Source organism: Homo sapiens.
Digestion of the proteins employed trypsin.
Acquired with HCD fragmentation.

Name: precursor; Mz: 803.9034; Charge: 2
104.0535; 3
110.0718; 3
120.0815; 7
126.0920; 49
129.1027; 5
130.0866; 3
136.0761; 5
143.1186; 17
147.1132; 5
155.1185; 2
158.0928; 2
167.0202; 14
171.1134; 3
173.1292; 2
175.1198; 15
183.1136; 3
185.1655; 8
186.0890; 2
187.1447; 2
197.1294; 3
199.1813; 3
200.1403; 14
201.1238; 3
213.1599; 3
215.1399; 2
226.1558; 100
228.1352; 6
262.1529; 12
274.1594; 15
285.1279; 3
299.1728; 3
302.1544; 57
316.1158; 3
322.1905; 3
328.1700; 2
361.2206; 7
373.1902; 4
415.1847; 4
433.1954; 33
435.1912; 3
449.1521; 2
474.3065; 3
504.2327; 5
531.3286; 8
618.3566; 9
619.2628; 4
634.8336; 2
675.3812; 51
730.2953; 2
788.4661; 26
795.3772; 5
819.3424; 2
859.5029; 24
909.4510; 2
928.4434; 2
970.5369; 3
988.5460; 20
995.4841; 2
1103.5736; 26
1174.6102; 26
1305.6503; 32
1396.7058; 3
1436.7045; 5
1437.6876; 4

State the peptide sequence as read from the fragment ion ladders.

In neutral form, the 2+ precursor at m/z 803.9034 has a mass of 1605.792 Da.

y ladder, starting at 19.018 for water plus a proton, read from the C-terminus:
y1 175.1198: +156.1020 = R
y2 262.1529: +87.0331 = S
y3 361.2206: +99.0677 = V
y4 474.3065: +113.0859 = L/I
y5 531.3286: +57.0221 = G
y6 618.3566: +87.0280 = S
y7 675.3812: +57.0246 = G
y8 788.4661: +113.0849 = L/I
y9 859.5029: +71.0368 = A
y10 988.5460: +129.0431 = E
y11 1103.5736: +115.0276 = D
y12 1174.6102: +71.0366 = A
y13 1305.6503: +131.0401 = M
y14 1436.7045: +131.0542 = M
What is left from the last y ion to MH+: 170.10 = a gap that could be A + V, or G + L/I

Take a proton (1.007) as the start and read the b series from the N-terminus:
b? 171.1134: +170.1061 = a gap that could be A + V, or G + L/I
b? 302.1544: +131.0410 = M
b? 433.1954: +131.0410 = M
b? 504.2327: +71.0373 = A
b? 619.2628: +115.0301 = D
b? 819.3424: +200.0796 = a gap that could be A + E

Combined: <170.1061>MMADEALGSGLVSR. These steps give only the mass of each gap. L stands for leucine or isoleucine, which have the same mass.

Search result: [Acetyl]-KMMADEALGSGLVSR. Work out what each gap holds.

[Acetyl]-K accounts for the 170.1061 gap (calc. 170.106).
Calculated mass 1605.785 Da; observed 1605.792 Da.

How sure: 99%
Peak labels:
  302.15 b2
  675.38 y7
  433.20 b3
  1305.65 y13
  1174.61 y12
  788.47 y8
  1103.57 y11
  859.50 y9
  988.55 y10
  143.12 a1
  274.16 a2
  175.12 y1
  262.15 y2
  618.36 y6
  531.33 y5
  185.17 internal-LV-CO
  361.22 y3
  504.23 b4
  1436.70 y14
  415.18 b3-H2O
  619.26 b5
  970.54 y10-H2O
  104.05 Imm-M
  316.12 internal-ADE
  213.16 internal-LV
  171.11 b1
  474.31 y4
  285.13 b2-NH3
  158.09 y1-NH3
  449.15 internal-MMAD
  730.30 b6-H2O
  819.34 b7